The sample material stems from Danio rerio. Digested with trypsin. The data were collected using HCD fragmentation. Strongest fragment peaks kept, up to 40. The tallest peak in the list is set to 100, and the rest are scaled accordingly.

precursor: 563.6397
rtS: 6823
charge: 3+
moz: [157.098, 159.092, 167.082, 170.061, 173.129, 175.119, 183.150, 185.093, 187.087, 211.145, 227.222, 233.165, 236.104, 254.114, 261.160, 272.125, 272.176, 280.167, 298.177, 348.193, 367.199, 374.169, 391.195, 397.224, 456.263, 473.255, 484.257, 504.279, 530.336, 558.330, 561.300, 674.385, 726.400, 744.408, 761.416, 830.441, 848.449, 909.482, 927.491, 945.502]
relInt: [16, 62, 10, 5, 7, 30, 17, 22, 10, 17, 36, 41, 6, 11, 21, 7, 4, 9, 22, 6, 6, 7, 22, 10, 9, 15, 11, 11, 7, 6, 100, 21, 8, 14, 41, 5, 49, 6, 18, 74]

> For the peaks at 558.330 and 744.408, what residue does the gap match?
A gap of 186.078 fits tryptophan (W), residue mass 186.079.

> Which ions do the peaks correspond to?
y1: 175.119
y3: 391.195
y4: 504.279
y5: 561.300
y6: 674.385
y7: 761.416
y8: 848.449
y9: 945.502
y9 2+: 473.255
b2: 261.160
b3: 348.193
b5: 558.330
b6: 744.408
y3-NH3: 374.169
y8-H2O: 830.441
y9-H2O: 927.491
b6-H2O: 726.400
a2: 233.165
a5: 530.336
internal SP-CO: 157.098
internal SP-H2O: 167.082
internal PL-CO: 183.150
internal SP: 185.093
internal PL: 211.145
internal PSS-H2O: 254.114
internal PSS: 272.125
internal SPL-H2O: 280.167
internal SPL: 298.177
internal PLW: 397.224
internal SPLW: 484.257
immonium W: 159.092

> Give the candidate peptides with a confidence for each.
1. LFSPLWPSSLGITDR (prob. 99%)

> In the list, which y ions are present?
y1, y3, y4, y5, y6, y7, y8 and y9.

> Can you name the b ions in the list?
b2, b3, b5 and b6.

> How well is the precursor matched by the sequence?
The calculated m/z comes out at 563.6384, for an error of +2.3 ppm.